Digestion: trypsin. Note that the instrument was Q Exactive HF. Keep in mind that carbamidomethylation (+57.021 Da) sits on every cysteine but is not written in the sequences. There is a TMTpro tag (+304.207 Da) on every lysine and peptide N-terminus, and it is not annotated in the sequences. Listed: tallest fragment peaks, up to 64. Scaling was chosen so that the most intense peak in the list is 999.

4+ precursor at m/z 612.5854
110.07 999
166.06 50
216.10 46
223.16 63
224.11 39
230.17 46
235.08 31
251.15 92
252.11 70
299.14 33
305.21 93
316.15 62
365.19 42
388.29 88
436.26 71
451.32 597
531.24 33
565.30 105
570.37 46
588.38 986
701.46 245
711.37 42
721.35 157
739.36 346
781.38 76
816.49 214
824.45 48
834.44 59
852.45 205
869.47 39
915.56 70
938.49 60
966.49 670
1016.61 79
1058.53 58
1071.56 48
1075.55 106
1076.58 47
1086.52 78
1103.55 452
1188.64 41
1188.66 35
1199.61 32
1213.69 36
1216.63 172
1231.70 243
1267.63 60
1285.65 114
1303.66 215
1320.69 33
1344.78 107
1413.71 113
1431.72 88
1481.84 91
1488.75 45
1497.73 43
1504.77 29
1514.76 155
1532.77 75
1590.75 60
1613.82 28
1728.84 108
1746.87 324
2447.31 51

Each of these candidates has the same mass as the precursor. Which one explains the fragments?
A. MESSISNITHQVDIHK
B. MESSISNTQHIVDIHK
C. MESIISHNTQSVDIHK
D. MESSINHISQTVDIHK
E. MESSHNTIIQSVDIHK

D, MESSINHISQTVDIHK. b and y ions that find a matching peak: 12 for A, 11 for B, 11 for C, 20 for D and 10 for E.

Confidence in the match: 99%
Fragment assignments: 451.32 y1, 588.38 y2, 701.46 y3, 816.49 y4, 915.56 y5, 1016.61 y6, 1231.70 y8, 1344.78 y9, 1481.84 y10, 436.26 b1, 565.30 b2, 739.36 b4, 852.45 b5, 966.49 b6, 1103.55 b7, 1216.63 b8, 1303.66 b9, 1431.72 b10, 1532.77 b11, 1746.87 b13, 570.37 y2-H2O, 1213.69 y8-H2O, 721.35 b4-H2O, 834.44 b5-H2O, 1086.52 b7-NH3, 1199.61 b8-NH3, 1285.65 b9-H2O, 1413.71 b10-H2O, 1514.76 b11-H2O, 1613.82 b12-H2O, 1728.84 b13-H2O, 711.37 a4, 824.45 a5, 938.49 a6, 1075.55 a7, 1188.64 a8, 1504.77 a11, 2447.31 p, 216.10 int(SQ), 223.16 int(HI-CO), 224.11 int(NH-CO), 251.15 int(HI), 252.11 int(NH), 365.19 int(INH), 110.07 imm. H, 305.21 tag ion